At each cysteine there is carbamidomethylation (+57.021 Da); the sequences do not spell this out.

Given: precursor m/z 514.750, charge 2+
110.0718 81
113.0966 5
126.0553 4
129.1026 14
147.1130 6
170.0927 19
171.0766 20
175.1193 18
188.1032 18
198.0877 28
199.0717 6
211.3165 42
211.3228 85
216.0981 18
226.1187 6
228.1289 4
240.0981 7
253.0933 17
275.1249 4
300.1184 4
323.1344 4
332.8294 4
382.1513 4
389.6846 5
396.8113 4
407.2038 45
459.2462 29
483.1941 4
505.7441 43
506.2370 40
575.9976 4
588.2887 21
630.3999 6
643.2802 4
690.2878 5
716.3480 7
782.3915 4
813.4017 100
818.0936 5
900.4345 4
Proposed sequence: QSPQEHFR (0.99)
Monoisotopic mass: 1027.4835 Da
Explained intensity: 63%
Bond coverage: 6 of 7
Species: Homo sapiens
Precursor neutral mass: 1027.485 Da
Order taken from the database: H6-F7
Fragment assignments:
175.1193: y1
459.2462: y3
588.2887: y4
716.3480: y5
813.4017: y6
407.2038: y6++
900.4345: y7
216.0981: b2
198.0877: b2-H2O
199.0717: b2-NH3
690.2878: b6-NH3
188.1032: a2
505.7441: p-H2O++
506.2370: p-NH3++
226.1187: PQ internal
110.0718: imm. H

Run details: The sample comes from Homo sapiens. Experimental condition: strain: U2OS; material: cells; extract: SUMO-modified peptides enriched; method: Q Exactive HF, fractionated; fraction: fraction 1. enzyme=trypsin. Tandem mass spectra were obtained by HCD.